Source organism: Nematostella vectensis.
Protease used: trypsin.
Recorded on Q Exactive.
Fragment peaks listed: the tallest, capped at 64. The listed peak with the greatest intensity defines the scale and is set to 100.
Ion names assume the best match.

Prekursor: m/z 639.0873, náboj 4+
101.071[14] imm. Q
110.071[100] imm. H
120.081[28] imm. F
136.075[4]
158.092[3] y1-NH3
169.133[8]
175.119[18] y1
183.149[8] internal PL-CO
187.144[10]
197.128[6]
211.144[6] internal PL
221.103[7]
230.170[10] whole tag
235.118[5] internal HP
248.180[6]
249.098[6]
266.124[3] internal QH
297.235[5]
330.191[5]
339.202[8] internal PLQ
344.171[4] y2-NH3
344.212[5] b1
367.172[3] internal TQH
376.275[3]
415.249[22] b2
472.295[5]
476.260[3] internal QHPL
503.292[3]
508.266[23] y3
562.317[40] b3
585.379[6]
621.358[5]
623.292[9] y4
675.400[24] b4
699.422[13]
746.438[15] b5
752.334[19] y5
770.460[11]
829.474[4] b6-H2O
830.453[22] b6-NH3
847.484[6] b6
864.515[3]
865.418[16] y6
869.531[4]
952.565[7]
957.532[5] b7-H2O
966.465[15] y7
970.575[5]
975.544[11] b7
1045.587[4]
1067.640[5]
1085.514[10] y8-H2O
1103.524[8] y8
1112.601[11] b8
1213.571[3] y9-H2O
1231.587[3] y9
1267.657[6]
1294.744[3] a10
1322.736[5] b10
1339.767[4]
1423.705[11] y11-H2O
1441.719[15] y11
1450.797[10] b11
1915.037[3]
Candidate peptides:
  (tmt)-NAFIATQHPLQHTIEDFWR	99%
Theoretical neutral mass: 2552.3127 Da | Explained intensity: 78% | Bonds covered: 16 of 18 | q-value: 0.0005 | Protein match: Protein-tyrosine-phosphatase (NEMVEDRAFT_v1g88022, A7RNU4) | Position in protein: 353-371 | Protein's organism: Nematostella vectensis | Measured neutral mass: 2552.320 Da